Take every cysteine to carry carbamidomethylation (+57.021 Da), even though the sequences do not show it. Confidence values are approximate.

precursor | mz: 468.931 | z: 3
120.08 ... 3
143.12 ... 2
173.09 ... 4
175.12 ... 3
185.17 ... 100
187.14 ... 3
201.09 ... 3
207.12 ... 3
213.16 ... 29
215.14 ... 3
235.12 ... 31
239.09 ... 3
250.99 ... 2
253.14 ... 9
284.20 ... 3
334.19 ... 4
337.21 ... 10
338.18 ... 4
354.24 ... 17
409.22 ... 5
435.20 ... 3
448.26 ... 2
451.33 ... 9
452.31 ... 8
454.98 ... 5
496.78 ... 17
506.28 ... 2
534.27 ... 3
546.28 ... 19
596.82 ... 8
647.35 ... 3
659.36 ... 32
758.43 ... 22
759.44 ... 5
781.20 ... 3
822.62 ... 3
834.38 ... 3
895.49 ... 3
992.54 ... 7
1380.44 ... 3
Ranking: {"IVAEPHVLHAYR": "99%"}
Molecular formula: C65H101N19O16 | Calculated monoisotopic mass: 1403.7674 Da | Explained intensity: 76% | Precursor neutral mass: 1403.771 Da | Residues the ladder does not order: I1-V2
Annotation:
m/z 175.12: y1+
m/z 338.18: y2+
m/z 409.22: y3+
m/z 546.28: y4+
m/z 659.36: y5+
m/z 758.43: y6+
m/z 895.49: y7+
m/z 448.26: y7++
m/z 992.54: y8+
m/z 496.78: y8++
m/z 596.82: y10++
m/z 213.16: b2+
m/z 284.20: b3+
m/z 647.35: b6+
m/z 185.17: a2+
m/z 173.09: AE-CO internal
m/z 201.09: AE internal
m/z 207.12: PH-CO internal
m/z 235.12: PH internal
m/z 334.19: PHV internal
m/z 435.20: AEPH internal

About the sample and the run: organism=Homo sapiens. These are HCD spectra.